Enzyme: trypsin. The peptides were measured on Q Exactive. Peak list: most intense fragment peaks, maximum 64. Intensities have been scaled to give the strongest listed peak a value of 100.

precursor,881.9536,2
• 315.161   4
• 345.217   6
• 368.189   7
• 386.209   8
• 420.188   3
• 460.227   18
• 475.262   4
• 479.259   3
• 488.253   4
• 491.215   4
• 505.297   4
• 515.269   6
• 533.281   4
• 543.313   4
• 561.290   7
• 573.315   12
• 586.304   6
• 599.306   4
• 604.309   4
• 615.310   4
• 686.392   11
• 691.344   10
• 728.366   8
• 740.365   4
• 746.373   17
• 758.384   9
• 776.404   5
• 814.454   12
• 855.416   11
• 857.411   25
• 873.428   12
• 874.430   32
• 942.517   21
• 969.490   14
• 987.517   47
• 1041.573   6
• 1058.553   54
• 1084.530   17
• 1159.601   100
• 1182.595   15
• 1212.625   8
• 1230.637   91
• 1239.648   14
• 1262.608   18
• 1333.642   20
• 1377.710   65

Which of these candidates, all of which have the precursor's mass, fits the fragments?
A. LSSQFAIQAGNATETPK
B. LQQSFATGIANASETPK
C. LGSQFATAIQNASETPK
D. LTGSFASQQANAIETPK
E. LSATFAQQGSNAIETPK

Answer: C

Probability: 99%
Fragment assignments:
| m/z | ion |
|---|---|
| 1159.60 | y11 |
| 1230.64 | y12 |
| 1377.71 | y13 |
| 1058.55 | y10 |
| 987.52 | y9 |
| 874.43 | y8 |
| 857.41 | y8-NH3 |
| 746.37 | y7 |
| 969.49 | y9-H2O |
| 758.38 | b8-H2O |
| 1212.63 | y12-H2O |
| 728.37 | y7-H2O |
| 386.21 | b4 |
| 368.19 | b4-H2O |
| 561.29 | y5 |
| 345.22 | y3 |
| 586.30 | b6-H2O |
| 515.27 | b5-H2O |
| 776.40 | b8 |
| 604.31 | b6 |
| 615.31 | y6-NH3 |
| 533.28 | b5 |
| 420.19 | int GSQF |